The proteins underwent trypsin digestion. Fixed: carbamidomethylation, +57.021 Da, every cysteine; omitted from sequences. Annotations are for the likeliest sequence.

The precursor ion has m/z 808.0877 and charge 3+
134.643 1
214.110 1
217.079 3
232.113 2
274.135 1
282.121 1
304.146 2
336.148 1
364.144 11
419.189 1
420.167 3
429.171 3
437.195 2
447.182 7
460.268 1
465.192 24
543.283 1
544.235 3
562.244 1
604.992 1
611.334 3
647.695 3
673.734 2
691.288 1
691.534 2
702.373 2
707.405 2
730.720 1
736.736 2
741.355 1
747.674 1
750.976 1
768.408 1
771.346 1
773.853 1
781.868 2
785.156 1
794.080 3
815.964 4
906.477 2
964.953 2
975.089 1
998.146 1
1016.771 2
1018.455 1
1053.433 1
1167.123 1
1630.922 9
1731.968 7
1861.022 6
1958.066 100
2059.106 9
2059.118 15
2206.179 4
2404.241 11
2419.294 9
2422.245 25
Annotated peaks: 460.268 -> y4, 1630.922 -> y15, 815.964 -> y15++, 1731.968 -> y16 +T, 1861.022 -> y17 +E, 1958.066 -> y18 +P, 2059.118 -> y19 +T, 2206.179 -> y20 +F, 217.079 -> b2 +TD, 364.144 -> b3 +F, 465.192 -> b4 +T, 562.244 -> b5 +P, 691.288 -> b6 +E, 447.182 -> b4-H2O, 544.235 -> b5-H2O, 2422.245 -> prec
Matches:
  TDFTPETPVLTPIRDHAAELAK: probable
Chemical formula: C108H172N28O35 | Explained intensity: 71% | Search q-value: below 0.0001 | Neutral mass: 2421.241 Da | Stretches of unproven order: T1-D2, P8-A18, E19-K22